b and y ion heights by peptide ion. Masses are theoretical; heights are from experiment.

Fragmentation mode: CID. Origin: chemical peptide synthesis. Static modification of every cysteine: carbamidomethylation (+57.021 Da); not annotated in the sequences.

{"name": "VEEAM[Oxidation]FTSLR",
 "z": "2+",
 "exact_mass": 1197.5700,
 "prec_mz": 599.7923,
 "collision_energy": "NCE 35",
 "mass_to_charge": [970.466,623.351,841.424,476.283,770.387,375.235,229.118,576.233,485.737,824.349,550.258,358.161,723.302,429.198,288.203,1024.466,911.382,385.697,175.119,1099.509,312.179,421.215],
 "rel": [100,62,55,53,49,46,36,23,18,18,18,17,15,15,11,7,5,4,4,4,3,2],
 "ion": ["y8","y5","y7","y4","y6","y3","b2","b5","y8(2+)","b7","y9(2+)","b3","b6","b4","y2","b9","b8","y6(2+)","y1","y9","y5(2+)","y7(2+)"]}

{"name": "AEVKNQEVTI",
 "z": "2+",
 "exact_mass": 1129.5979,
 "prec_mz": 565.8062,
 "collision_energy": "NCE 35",
 "mass_to_charge": [500.259,898.463,233.150,449.735,799.394,930.525,831.457,201.087,670.352,999.511,465.766,461.261,300.155,332.218,703.362,400.201,542.293,428.250,530.288,589.319,416.232,271.650,1059.568],
 "rel": [100,97,52,18,16,12,11,10,8,6,6,5,5,5,4,4,4,3,2,1,1,1,1],
 "ion": ["b9(2+)","b8","y2","b8(2+)","b7","y8","y7","b2","b6","b9","y8(2+)","y4","b3","y3","y6","b7(2+)","b5","b4","y9(2+)","y5","y7(2+)","b5(2+)","y9"]}

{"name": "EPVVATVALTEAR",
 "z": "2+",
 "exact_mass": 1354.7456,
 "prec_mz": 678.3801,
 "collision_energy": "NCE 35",
 "mass_to_charge": [660.367,860.484,931.521,476.246,759.436,589.330,375.199,1030.589,246.156,880.514,496.277,767.430,696.393,425.239,597.324,515.798,565.332,1129.658,981.562,380.222,613.859,1110.604,326.171,1181.641,227.103,466.264,430.745],
 "rel": [100,36,31,18,17,13,7,7,3,2,2,2,2,2,1,1,1,1,1,1,1,1,1,1,1,1,1],
 "ion": ["y6","y8","y9","y4","y7","y5","y3","y10","y2","b9","b5","b8","b7","b4","b6","y10(2+)","y11(2+)","y11","b10","y7(2+)","y12(2+)","b11","b3","b12","b2","y9(2+)","y8(2+)"]}